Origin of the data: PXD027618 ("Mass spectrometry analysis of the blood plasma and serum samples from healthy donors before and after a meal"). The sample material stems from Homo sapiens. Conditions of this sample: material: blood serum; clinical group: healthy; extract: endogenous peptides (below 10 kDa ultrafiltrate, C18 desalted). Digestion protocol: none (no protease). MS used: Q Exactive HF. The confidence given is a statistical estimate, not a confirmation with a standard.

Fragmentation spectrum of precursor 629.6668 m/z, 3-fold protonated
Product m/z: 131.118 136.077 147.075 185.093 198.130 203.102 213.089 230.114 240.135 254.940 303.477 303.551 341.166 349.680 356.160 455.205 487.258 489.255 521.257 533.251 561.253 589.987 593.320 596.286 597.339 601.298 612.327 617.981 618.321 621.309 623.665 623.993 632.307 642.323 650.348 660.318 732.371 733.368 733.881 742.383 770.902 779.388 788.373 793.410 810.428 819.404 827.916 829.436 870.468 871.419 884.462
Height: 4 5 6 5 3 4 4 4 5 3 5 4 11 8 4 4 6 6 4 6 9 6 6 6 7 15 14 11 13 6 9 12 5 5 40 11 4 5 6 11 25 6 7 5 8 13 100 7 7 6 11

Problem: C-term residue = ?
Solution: T, threonine.

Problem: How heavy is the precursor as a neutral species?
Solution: 1885.979 Da, from (m/z − 1.00728) × 3.

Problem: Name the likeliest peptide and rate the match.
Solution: [Gln->pyro-Glu]-QTGGPHVKARVANPSGNLT (high, 99%)

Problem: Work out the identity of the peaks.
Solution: 213.089 = b2 +[Gln->pyro-Glu]-QT | 561.253 = b6 | 660.318 = b7 +V | 593.320 = b12++ | 650.348 = b13++ +N | 742.383 = b15++ +PS | 770.902 = b16++ +G | 827.916 = b17++ +N | 884.462 = b18++ +L | 829.436 = y17-NH3++ | 733.881 = b15-NH3++ | 819.404 = b17-NH3++ | 185.093 = a2 | 623.665 = parent-H2O+++ | 623.993 = parent-NH3+++

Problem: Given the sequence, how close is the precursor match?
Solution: Referenced to the computed m/z of 629.6659, the error is +1.4 ppm.

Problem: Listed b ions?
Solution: b2, b6, b7, b12, b13, b15, b16, b17 and b18.

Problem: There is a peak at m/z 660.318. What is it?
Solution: The peak at m/z 660.318 is assigned to b7, which represents the first 7 residues (QTGGPHV), charge 1+.